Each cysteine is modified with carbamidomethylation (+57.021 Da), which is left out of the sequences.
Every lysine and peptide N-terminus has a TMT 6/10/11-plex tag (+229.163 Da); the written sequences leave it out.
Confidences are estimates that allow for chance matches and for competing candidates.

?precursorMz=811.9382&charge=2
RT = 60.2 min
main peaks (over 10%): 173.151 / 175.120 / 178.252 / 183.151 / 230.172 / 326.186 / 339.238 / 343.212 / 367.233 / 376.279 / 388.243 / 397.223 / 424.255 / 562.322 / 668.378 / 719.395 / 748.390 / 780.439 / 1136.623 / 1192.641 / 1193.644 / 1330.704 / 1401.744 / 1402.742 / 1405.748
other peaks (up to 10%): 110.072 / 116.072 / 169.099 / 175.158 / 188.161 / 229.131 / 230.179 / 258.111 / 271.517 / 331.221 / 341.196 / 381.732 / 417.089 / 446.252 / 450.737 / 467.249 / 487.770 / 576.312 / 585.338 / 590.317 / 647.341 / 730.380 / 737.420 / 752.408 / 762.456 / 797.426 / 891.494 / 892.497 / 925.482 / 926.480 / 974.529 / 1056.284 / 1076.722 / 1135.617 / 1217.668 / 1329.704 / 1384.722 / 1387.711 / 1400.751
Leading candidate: HGPLQEM[Oxidation]IEPAR
Assignment confidence: 99%
Modifications: oxidation on M7
Share of listed intensity explained: 33%
Bond coverage: 8 of 11
Source protein: Uncharacterized protein (Dhaf_1512, B8FP39)
Residues: 208-219
Protein's organism: Desulfitobacterium hafniense
Measured neutral mass: 1621.862 Da
Order not fixed by the main ion series: P3-Q5, P10-A11
Fragment ions:
175.120	y1 +R
343.212	y3 +PA
585.338	y5 +IE
367.233	b1 +H
424.255	b2 +G
762.456	b5 +PLQ
891.494	b6 +E
446.252	b6(2+)
576.312	b8(2+) +M[Oxidation]I
229.131	y2-NH3
326.186	y3-NH3
668.378	y6-CH4SO
797.426	y7-CH4SO
925.482	y8-CH4SO
1135.617	y10-CH4SO
1192.641	y11-CH4SO
974.529	b7-CH4SO
339.238	a1
110.072	Imm-H
230.172	intact tag
926.480	y8-CH4SO M+1

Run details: The sample analysed here came from Desulfitobacterium hafniense DCB-2. The sample: strain: DCB-2; material: cells; extract: OFF-Gel peptide fraction; fraction: 05. Digest: trypsin. How were the spectra acquired? On Orbitrap Fusion Lumos, using HCD.